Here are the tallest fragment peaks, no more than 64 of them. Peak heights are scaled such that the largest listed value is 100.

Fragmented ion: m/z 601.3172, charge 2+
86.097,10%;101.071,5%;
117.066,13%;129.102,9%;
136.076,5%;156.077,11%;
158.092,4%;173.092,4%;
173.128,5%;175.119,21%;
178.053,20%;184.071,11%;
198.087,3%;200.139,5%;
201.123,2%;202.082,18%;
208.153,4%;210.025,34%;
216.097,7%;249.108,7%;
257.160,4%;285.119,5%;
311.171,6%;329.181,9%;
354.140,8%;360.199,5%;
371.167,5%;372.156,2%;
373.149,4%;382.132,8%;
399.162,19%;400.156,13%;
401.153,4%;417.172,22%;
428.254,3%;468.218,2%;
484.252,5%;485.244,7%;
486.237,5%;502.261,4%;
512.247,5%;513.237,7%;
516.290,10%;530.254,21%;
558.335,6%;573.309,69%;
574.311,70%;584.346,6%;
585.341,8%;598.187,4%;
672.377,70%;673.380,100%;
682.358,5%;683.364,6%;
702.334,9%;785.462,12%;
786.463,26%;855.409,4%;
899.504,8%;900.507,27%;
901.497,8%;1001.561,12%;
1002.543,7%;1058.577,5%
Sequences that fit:
1. [+57.0215]-SGTNIVGGVNAR	moderate, 65%
Observed mass: 1200.620 Da
Peak labels: 672.377 y7+; 573.309 y6+; 417.172 b4+; 175.119 y1+; 530.254 b5+; 399.162 b4-H2O+; 202.082 b2+; 117.066 a1+; 785.462 y8+; 184.071 b2-H2O+; 516.290 y5+; 86.097 imm(L/I); 329.181 int(TNI); 899.504 y9+; 311.171 int(TNI-H2O); 285.119 b3-H2O+; 360.199 y3+; 512.247 b5-H2O+; 158.092 y1-NH3+; 502.261 a5+

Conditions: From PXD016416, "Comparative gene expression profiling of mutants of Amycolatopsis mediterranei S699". Organism: Amycolatopsis mediterranei S699. Recorded for this sample: material: cells. The peptides result from digestion with trypsin. The instrument was Q Exactive.